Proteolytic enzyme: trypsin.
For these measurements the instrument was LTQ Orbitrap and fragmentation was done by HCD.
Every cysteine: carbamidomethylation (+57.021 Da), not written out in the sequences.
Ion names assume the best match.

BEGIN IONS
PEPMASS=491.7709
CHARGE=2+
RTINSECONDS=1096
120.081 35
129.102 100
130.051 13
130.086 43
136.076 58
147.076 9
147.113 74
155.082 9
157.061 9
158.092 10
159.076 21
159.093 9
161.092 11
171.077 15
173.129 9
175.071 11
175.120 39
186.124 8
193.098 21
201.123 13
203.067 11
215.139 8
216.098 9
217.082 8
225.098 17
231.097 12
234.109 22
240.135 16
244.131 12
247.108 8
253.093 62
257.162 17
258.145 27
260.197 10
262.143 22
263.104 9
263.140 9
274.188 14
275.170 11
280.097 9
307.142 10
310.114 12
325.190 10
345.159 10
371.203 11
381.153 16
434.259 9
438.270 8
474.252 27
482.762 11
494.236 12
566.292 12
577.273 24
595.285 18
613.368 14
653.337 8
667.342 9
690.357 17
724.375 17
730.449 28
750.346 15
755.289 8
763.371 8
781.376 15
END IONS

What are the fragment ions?
y1 +K 147.11
y2 +Q 275.17
y7 730.45
y8++ +H 434.26
b2 +DH 253.09
b3 +G 310.11
b4 +A 381.15
b5 +I 494.24
b6 +T 595.29
y1-H2O 129.10
y1-NH3 130.09
y2-H2O 257.16
y2-NH3 258.15
b6-H2O 577.27
b7-H2O 690.36
a2 225.10
prec-H2O++ 482.76

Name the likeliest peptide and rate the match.
DHGAITIQK
Assignment confidence: almost certain